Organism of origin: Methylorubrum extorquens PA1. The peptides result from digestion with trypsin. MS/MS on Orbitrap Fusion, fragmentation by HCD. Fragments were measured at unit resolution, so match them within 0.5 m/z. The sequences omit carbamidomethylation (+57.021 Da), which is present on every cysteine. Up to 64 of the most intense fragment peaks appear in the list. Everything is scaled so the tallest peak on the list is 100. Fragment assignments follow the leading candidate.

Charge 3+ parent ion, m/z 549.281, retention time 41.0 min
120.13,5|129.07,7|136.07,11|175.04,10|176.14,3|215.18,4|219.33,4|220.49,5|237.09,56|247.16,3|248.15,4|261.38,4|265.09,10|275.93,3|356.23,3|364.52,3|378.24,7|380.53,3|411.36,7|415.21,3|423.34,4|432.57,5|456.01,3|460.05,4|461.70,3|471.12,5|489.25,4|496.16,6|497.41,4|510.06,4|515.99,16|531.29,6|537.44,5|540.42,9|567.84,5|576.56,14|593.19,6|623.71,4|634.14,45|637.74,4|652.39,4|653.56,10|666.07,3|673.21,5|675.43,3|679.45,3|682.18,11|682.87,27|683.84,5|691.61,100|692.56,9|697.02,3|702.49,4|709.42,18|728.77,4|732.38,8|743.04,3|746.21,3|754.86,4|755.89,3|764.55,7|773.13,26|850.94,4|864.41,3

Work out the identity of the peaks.
Y immonium (136.07), y1 (175.04), a2 (237.09), b2 (265.09), y3 (411.36), b8^2 (497.41), y12^3 (515.99), y4 (540.42), y9^2 (576.56), y10^2 (634.14), y5 (653.56), y11^2 (691.61), b6 (764.55), y12^2 (773.13)

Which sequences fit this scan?
TYDDRLQTLEHVR
Probability: 0.99